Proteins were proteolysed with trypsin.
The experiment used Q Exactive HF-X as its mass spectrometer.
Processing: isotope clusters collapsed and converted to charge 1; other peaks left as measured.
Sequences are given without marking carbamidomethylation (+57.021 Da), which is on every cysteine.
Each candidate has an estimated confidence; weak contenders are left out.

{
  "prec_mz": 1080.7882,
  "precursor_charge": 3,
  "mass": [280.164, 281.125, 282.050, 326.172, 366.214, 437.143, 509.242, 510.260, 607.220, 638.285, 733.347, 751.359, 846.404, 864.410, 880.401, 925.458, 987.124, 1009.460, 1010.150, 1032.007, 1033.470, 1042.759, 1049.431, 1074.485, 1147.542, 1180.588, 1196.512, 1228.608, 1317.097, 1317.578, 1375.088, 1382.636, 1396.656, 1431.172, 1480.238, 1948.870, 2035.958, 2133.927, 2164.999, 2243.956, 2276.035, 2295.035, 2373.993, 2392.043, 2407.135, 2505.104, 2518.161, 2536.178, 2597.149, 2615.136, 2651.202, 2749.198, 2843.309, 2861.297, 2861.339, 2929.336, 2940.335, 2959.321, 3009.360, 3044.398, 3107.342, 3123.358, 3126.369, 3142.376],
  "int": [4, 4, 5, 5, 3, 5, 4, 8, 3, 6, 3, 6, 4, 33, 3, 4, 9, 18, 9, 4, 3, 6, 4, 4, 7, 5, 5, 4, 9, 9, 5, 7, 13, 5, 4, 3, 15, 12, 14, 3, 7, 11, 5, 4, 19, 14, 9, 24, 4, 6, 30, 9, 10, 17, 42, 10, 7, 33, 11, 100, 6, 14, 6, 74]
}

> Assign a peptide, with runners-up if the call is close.
NS(ph)PLDELEEGEIRS(ph)DSETSKPQESFEK
Confidence: probable
Not ruled out: NS(ph)PLDELEEGEIRSDS(ph)ETSKPQESFEK (outside chance)
Localization is not certain.

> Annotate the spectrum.
b3-H3PO4 281.125, b2 282.050, int(PLD) 326.172, b5-H3PO4 509.242, y4 510.260, b5 607.220, b6-H3PO4 638.285, b7-H3PO4 751.359, y7-H2O 846.404, y7 864.410, b8-H3PO4 880.401, y16-H3PO4++ 925.458, b9-H3PO4 1009.460, y20-H3PO4++ 1147.542, y10 1180.588, y20++ 1196.512, y22++ 1317.578, y23++ 1375.088, y24-H3PO4++ 1382.636, y12 1396.656, y25-H3PO4++ 1431.172, y18-H3PO4 2035.958, y18 2133.927, y19-H3PO4 2164.999, y20-H2O 2373.993, y20 2392.043, y21-H3PO4 2407.135, y21 2505.104, y22-H3PO4 2536.178, y23-H3PO4 2651.202, y23 2749.198, y25-H3PO4 2861.339, y25 2959.321, y26 3126.369

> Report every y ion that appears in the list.
y4, y7, y10, y12, y18, y20, y21, y22, y23, y25 and y26.

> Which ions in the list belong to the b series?
b2 and b5.

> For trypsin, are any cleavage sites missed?
Cleavage did not occur after R13; the total is 1.

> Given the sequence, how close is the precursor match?
Calc. m/z 1080.7884, error -0.1 ppm.